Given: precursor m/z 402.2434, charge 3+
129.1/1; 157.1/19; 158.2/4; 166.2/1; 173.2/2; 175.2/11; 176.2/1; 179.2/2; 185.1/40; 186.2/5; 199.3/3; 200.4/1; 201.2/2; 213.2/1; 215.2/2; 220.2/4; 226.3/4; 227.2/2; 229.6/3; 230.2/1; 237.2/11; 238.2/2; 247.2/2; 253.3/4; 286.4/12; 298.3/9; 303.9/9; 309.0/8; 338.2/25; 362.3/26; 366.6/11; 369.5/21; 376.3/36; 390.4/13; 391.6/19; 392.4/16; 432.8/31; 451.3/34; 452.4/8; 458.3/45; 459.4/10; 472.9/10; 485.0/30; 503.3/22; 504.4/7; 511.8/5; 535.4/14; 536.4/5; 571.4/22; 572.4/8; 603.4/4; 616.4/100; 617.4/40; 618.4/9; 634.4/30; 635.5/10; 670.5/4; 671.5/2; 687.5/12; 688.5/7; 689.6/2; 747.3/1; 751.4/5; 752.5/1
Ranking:
1. SPTHLVPVAKR	0.60
2. something unlisted	0.40
Observed mass: 1203.708 Da
Fragment matches: a2 or y1-H2O at 157.1; y1 at 175.2; b2 at 185.1; y4²⁺ at 237.2; b7²⁺ at 366.6; y7²⁺ at 391.6

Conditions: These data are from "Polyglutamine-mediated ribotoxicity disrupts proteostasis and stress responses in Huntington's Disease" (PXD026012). Organisms in this study: Homo sapiens and Mus musculus. Conditions of this sample: method: CID, ion trap MS/MS peak list (MaxQuant). Proteins were digested with trypsin. Fragment tolerance: 0.5 m/z.